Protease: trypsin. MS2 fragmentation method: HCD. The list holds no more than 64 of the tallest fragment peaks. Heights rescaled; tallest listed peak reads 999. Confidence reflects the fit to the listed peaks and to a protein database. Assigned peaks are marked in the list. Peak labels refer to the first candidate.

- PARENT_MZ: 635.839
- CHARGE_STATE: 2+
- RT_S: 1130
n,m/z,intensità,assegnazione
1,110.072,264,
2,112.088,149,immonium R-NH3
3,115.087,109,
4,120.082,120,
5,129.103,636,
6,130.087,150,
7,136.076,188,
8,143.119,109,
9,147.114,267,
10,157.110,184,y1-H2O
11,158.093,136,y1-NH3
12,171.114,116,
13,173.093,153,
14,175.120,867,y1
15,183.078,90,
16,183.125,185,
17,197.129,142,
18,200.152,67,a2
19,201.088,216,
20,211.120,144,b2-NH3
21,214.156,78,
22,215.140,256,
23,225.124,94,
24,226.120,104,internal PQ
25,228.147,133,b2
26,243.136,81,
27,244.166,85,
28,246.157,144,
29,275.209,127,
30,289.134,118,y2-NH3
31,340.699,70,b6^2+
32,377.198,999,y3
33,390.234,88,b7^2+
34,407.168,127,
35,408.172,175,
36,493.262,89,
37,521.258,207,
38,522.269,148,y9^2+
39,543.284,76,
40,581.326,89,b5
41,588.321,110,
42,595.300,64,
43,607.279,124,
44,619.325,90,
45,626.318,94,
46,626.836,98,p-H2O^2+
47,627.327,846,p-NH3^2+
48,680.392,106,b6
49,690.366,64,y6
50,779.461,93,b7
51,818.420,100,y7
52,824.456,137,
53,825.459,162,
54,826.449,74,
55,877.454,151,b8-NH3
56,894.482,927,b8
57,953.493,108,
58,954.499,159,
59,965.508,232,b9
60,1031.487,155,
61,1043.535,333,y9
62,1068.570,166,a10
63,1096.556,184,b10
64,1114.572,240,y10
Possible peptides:
1. RAPQQVVDAMR | 0.99
PTMs: none; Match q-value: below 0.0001